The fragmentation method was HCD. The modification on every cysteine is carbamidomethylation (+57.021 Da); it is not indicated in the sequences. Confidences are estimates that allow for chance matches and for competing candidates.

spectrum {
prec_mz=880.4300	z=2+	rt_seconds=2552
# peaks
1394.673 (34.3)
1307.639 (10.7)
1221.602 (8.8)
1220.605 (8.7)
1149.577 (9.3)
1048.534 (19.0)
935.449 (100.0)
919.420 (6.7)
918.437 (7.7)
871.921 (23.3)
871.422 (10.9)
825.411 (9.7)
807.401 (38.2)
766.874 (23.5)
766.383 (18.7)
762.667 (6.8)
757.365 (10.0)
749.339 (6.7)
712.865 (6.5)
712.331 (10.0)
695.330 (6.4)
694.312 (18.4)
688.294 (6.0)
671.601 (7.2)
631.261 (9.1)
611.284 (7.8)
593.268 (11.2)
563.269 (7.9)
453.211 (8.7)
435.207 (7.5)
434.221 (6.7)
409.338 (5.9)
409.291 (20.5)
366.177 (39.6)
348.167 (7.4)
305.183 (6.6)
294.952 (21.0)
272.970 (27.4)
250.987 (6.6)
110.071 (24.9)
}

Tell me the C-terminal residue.
The residue is lysine (K).

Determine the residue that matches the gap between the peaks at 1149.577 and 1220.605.
A residue mass of 71.037, that of alanine (A), matches the observed gap of 71.028.

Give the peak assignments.
y3 +GTK at 305.183; y4 +E at 434.221; y5 +E at 563.269; y8 +PFQ at 935.449; y9 +I at 1048.534; y10 +T at 1149.577; y11 +A at 1220.605; y12 +S at 1307.639; y13 +S at 1394.673; y14 2+ +H at 766.383; b3 +DLH at 366.177; b4 +S at 453.211; b6 +SA at 611.284; b7 +T at 712.331; b8 +I at 825.411; y8-NH3 at 918.437; y14-H2O 2+ at 757.365; b3-H2O at 348.167; b4-H2O at 435.207; b6-H2O at 593.268; b7-H2O at 694.312; b8-H2O at 807.401; precursor-H2O 2+ at 871.422; precursor-NH3 2+ at 871.921; PFQEEG internal at 688.294; immonium H at 110.071; y11 iso1 at 1221.602

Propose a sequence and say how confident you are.
DLHSSATIPFQEEGTK
Match confidence: 99%

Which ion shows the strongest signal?
m/z 935.449, ion y8, the last 8 residues (PFQEEGTK), charge 1+.

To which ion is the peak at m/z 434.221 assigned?
The annotation at m/z 434.221 is y4, which stands for the last 4 residues (EGTK), charge 1+.

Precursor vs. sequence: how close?
Calculated m/z 880.4285 implies an error of +1.7 ppm.